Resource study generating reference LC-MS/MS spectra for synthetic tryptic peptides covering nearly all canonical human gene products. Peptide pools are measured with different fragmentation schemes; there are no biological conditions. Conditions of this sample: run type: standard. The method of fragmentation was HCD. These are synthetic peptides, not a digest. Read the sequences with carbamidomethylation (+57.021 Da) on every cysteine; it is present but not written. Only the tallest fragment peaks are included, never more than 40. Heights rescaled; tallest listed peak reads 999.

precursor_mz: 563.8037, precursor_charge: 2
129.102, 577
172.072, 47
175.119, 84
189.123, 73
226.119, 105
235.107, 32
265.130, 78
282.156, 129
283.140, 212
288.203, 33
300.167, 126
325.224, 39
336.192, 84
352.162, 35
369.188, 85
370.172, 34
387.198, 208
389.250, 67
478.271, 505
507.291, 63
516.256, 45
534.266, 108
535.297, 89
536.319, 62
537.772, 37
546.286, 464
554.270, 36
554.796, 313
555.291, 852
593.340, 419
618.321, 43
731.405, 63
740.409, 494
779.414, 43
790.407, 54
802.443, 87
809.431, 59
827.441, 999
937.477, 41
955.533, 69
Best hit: GNKSFGFTLR
Confidence: high
Theoretical neutral mass: 1125.5931 Da
Precursor error: -0.2 ppm
Share of listed intensity explained: 73%
Measured neutral mass: 1125.593 Da
What each peak is:
| m/z | ion |
|---|---|
| 175.119 | y1 |
| 288.203 | y2 |
| 389.250 | y3 |
| 536.319 | y4 |
| 593.340 | y5 |
| 740.409 | y6 |
| 827.441 | y7 |
| 955.533 | y8 |
| 478.271 | y8++ |
| 535.297 | y9++ |
| 172.072 | b2 |
| 300.167 | b3 |
| 387.198 | b4 |
| 534.266 | b5 |
| 809.431 | y7-H2O |
| 282.156 | b3-H2O |
| 283.140 | b3-NH3 |
| 369.188 | b4-H2O |
| 370.172 | b4-NH3 |
| 516.256 | b5-H2O |
| 554.796 | precursor-H2O++ |
| 555.291 | precursor-NH3++ |
| 235.107 | internal SF |